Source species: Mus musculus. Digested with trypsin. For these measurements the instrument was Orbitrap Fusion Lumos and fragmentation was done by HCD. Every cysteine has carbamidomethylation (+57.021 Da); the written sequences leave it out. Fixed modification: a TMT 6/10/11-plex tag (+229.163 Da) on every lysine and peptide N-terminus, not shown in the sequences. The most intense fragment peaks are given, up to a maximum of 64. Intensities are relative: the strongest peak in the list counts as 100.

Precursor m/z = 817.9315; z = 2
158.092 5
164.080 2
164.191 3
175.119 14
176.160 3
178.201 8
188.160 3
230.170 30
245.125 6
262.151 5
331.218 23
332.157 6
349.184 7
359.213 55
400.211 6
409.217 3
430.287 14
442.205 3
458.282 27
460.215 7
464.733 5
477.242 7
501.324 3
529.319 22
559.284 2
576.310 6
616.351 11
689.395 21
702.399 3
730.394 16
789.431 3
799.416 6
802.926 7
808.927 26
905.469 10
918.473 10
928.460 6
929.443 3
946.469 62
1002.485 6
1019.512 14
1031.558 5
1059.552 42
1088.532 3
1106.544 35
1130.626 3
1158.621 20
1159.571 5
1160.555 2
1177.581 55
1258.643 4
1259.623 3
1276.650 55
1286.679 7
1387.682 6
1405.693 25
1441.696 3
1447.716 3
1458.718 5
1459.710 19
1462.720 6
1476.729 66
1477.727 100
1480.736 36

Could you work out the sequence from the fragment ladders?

The 2+ precursor ion, m/z 817.9315, has neutral mass 1633.848 Da.

y ladder (C-terminus first), start = water + proton (19.018):
y1 175.119: +156.101 = R
y2 262.151: +87.032 = S
y3 349.184: +87.033 = S
y4 477.242: +128.058 = Q
y5 576.310: +99.068 = V
y6 689.395: +113.085 = L/I
y8 905.469: +216.074 = perhaps D + T, or E + S (order unknown)
y9 1019.512: +114.043 = N
y10 1106.544: +87.032 = S
y11 1177.581: +71.037 = A
y12 1276.650: +99.069 = V
Gap from the last y ion to MH+: 358.21 = E with the terminal +229.16

b series, N-terminal residue first, counted from a proton (1.007):
b1 359.213: +358.206 = E with the terminal +229.16
b2 458.282: +99.069 = V
b3 529.319: +71.037 = A
b4 616.351: +87.032 = S
b5 730.394: +114.043 = N
b7 946.469: +216.075 = perhaps D + T, or E + S (order unknown)
b8 1059.552: +113.083 = L/I
b9 1158.621: +99.069 = V
b10 1286.679: +128.058 = Q
Gap from the last b ion to MH+ - H2O: 330.17 = a stretch of undetermined residues

So far the sequence reads EVASN[gap 216.075]LVQSSR, with masses in place of the unread parts. Mass does not tell L from I, so L stands for either.

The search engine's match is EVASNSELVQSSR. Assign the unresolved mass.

216.075: SE, 216.075 by calculation
Whole peptide: calculated 1633.847 Da, measured 1633.848.

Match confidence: 99%
Fragment matches: 158.092 y1-NH3, 175.119 y1, 230.170 intact tag, 245.125 y2-NH3, 262.151 y2, 331.218 a1, 332.157 y3-NH3, 349.184 y3, 359.213 b1, 430.287 a2, 458.282 b2, 460.215 y4-NH3, 477.242 y4, 501.324 a3, 529.319 b3, 559.284 y5-NH3, 576.310 y5, 616.351 b4, 689.395 y6, 702.399 a5, 730.394 b5, 799.416 b6-H2O, 808.927 parent-H2O²⁺, 905.469 y8, 918.473 a7, 928.460 b7-H2O, 929.443 b7-NH3, 946.469 b7, 1002.485 y9-NH3, 1019.512 y9, 1031.558 a8, 1059.552 b8, 1088.532 y10-H2O, 1106.544 y10, 1130.626 a9, 1158.621 b9, 1159.571 y11-H2O, 1160.555 y11-NH3, 1177.581 y11, 1258.643 y12-H2O, 1259.623 y12-NH3, 1276.650 y12, 1286.679 b10